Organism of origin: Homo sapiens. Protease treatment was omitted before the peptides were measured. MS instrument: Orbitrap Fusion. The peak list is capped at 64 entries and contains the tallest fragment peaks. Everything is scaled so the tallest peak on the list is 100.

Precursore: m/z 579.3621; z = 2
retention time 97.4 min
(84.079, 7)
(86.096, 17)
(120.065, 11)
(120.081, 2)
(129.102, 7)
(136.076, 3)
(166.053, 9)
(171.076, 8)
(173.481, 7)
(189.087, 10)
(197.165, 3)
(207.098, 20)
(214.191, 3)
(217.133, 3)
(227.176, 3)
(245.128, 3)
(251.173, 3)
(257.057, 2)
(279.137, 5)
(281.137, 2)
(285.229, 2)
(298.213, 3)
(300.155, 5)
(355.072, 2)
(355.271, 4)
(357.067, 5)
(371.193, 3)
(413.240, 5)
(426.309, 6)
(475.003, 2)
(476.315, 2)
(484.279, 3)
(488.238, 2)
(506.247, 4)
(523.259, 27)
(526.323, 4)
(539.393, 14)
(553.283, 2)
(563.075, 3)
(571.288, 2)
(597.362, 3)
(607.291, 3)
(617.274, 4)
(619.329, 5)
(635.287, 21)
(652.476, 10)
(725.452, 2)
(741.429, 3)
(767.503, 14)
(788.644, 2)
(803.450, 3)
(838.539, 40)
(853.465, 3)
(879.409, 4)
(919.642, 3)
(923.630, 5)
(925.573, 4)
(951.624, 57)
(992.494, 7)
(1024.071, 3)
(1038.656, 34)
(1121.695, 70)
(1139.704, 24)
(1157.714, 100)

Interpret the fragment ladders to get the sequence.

For precursor m/z 579.3621 and charge 2+: neutral mass 1156.710 Da.

y-ion series, C-terminus onward, starting at 19.018 (water plus a proton):
y1 120.065: +101.047 = T
y2 207.098: +87.033 = S
y 506.247: +299.149 = a gap that may be L/I + W (this step gives no order)
y 619.329: +113.082 = L/I
y 803.450: +184.121 = a gap that may be A + L/I (this step gives no order)
Intact peptide (MH+) less the final y ion: 354.27 = unidentified residues

The b ions, taken from the N-terminus, build up from a proton (1.007):
b 355.271: +354.264 = unidentified residues
b 426.309: +71.038 = A
b 539.393: +113.084 = L/I
b 652.476: +113.083 = L/I
b 767.503: +115.027 = D
b 838.539: +71.036 = A
b 951.624: +113.085 = L/I
b 1038.656: +87.032 = S
Difference between MH+ less water and the last b ion: 101.05 = T

These steps get as far as [354.264]ALLDALST, leaving the gaps open. Any L could be I.

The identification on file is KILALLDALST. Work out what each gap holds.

354.264 = KIL (calculated 354.263)
Whole peptide: calculated 1156.707 Da, measured 1156.710.

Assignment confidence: 99%
Labelled peaks: imm(L/I) = 86.096; y1 = 120.065; y2-H2O = 189.087; y2 = 207.098; a2 = 214.191; internal ILA = 298.213; internal LDA = 300.155; b3 = 355.271; internal ALLD = 413.240; b4 = 426.309; b9(2+) = 476.315; y5-H2O = 488.238; y5 = 506.247; b5 = 539.393; y6 = 619.329; b6 = 652.476; b7 = 767.503; y8 = 803.450; b8 = 838.539; a9 = 923.630; b9 = 951.624; b10 = 1038.656; parent = 1157.714